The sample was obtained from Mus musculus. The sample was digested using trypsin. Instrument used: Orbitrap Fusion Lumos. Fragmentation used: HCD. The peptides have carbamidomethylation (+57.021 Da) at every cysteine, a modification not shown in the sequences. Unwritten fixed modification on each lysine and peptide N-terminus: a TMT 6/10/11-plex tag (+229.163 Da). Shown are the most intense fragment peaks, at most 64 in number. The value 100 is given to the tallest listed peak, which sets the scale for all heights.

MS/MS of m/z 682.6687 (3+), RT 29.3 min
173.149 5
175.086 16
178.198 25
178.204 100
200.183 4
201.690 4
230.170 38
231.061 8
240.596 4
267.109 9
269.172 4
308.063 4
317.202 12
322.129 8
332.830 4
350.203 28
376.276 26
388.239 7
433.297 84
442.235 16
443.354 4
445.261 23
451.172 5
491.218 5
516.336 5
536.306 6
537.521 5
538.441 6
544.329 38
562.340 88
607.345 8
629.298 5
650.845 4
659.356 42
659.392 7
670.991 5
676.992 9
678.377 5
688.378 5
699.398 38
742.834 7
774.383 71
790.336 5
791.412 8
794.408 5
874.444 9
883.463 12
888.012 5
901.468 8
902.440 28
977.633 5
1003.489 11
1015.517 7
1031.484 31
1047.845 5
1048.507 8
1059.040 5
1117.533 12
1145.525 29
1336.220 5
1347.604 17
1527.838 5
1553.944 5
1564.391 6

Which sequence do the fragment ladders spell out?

The neutral mass of the precursor (m/z 682.6687, 3+) is 2044.984 Da.

The y series goes from the C-terminus, and its starting value is water plus a proton (19.018):
y1 376.276: +357.258 = K(+229.16)
y2 433.297: +57.021 = G
y3 562.340: +129.043 = E
y4 699.398: +137.058 = H
y ion 901.468: +202.070 = a gap that fits A + M, or D + S (order open)
y ion 1015.517: +114.049 = N
Step from the final y ion to the whole peptide (MH+): 1030.47 = an open gap

b ions: N-terminus first, starting mass one proton (1.007):
b1 317.202: +316.195 = S with the terminal +229.16
b2 388.239: +71.037 = A
b3 445.261: +57.022 = G
b4 544.329: +99.068 = V
b5 659.356: +115.027 = D
b6 774.383: +115.027 = D
b7 902.440: +128.057 = Q
b8 1031.484: +129.044 = E
b9 1145.525: +114.041 = N
b ion 1347.604: +202.079 = a gap that fits A + M, or T + T (order open)

Putting the steps together: SAGVDDQEN[202.079]HEGK. This is not a full sequence.

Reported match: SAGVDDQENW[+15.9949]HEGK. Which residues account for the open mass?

W[+15.9949] weighs 202.074, for the gap of 202.079.
Its calculated mass is 2044.986 Da, and the precursor gives 2044.984.

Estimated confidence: 0.90
Matched peaks:
  562.340 y3
  433.297 y2
  774.383 b6
  659.356 b5
  544.329 b4
  699.398 y4
  230.170 intact tag
  1031.484 b8
  1145.525 b9
  350.203 y4++
  902.440 b7
  376.276 y1
  445.261 b3
  1347.604 b10
  442.235 y5-H2O++
  883.463 y5-H2O
  317.202 b1
  1117.533 a9
  1003.489 a8
  874.444 a7
  267.109 internal HE
  676.992 precursor-NH3+++
  901.468 y5
  231.061 internal DD
  742.834 b11++
  1015.517 y6
  388.239 b2
  516.336 a4